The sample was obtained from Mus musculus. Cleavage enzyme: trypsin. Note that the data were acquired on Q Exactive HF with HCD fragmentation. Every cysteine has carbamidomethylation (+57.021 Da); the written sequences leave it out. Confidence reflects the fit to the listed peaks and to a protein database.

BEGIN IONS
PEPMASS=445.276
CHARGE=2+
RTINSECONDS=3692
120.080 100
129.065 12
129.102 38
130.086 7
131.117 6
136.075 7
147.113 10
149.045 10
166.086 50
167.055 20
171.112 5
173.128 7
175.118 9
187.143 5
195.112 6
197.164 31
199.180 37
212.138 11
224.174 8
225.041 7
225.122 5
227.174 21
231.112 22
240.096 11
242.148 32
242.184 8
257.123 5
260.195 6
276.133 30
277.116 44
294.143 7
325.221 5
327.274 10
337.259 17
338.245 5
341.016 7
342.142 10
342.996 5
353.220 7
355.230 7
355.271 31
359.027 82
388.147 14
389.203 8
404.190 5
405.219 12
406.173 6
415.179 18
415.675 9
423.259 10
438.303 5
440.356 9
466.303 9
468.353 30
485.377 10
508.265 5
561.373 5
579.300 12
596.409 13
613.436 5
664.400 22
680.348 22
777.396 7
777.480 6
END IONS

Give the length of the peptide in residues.
Residue count: 7.

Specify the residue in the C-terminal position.
The residue is phenylalanine (F).

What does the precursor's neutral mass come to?
It is 888.537 Da, since (m/z − 1.00728) × 2 gives that value.

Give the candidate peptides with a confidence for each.
1. KLILQQF (0.99)

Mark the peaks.
y1: 166.09
y2: 294.14
b2: 242.18
b3: 355.27
b4: 468.35
b5: 596.41
y2-18: 276.13
y2-17: 277.12
y3-18: 404.19
b2-18: 224.17
b3-18: 337.26
b3-17: 338.25
a3: 327.27
a4: 440.36
internal ILQ: 355.23
immonium F: 120.08